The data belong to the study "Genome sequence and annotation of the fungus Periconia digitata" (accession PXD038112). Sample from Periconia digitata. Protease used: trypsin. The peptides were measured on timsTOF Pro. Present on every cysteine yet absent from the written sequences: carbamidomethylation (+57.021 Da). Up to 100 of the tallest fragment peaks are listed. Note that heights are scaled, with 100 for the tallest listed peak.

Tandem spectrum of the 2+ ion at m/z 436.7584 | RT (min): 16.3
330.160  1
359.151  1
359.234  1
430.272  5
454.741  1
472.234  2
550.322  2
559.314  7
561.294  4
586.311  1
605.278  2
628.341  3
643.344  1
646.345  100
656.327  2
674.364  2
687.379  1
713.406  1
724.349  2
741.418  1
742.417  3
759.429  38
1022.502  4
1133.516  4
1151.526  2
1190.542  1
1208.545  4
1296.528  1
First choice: ILSEAAIR (0.99)
Modifications: none
Elemental formula: C38H69N11O12
Precursor mass error: -12.0 ppm
Backbone bonds with an ion: 5 of 7
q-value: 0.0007
Protein: Uncharacterized protein (PDIGIT_LOCUS10910, A0A9W4UKS9)
Protein positions: 517-524
Taxon: Periconia digitata
Observed mass: 871.502 Da
Residues the ladder does not order: A6-R8
Explained peaks:
359.234: y3
430.272: y4
559.314: y5
646.345: y6
759.429: y7
628.341: y6-H2O
741.418: y7-H2O
330.160: internal LSE
359.151: internal SEAA